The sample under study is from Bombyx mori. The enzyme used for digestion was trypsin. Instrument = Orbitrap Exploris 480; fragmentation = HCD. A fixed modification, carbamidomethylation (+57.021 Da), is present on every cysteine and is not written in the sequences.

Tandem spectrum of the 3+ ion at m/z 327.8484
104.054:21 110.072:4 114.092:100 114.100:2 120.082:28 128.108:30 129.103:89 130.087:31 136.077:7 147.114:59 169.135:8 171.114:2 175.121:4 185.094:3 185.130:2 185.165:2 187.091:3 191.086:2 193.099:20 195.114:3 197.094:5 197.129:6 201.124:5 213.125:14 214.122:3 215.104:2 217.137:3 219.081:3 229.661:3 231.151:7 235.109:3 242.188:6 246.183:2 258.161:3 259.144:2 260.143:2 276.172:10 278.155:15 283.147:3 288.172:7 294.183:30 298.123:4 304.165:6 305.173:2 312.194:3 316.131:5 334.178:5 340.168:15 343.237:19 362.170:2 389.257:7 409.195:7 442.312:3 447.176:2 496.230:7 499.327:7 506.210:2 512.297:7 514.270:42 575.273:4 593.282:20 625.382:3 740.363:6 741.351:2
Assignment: IKFPSMMK
Confidence in the match: high
Monoisotopic mass: 980.5187 Da; Matched intensity: 41%; Bonds covered: 6 of 7; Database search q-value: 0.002; Observed mass: 980.523 Da; Residues the ladder does not order: I1-K2
Assignments:
104.054: Imm-M
120.082: Imm-F
129.103: y1-18
130.087: y1-17
147.114: y1
242.188: b2
260.143: y2-18
278.155: y2
362.170: y6-17^2+
389.257: b3
409.195: y3
447.176: int(PSMM)
496.230: y4
575.273: y5-18
593.282: y5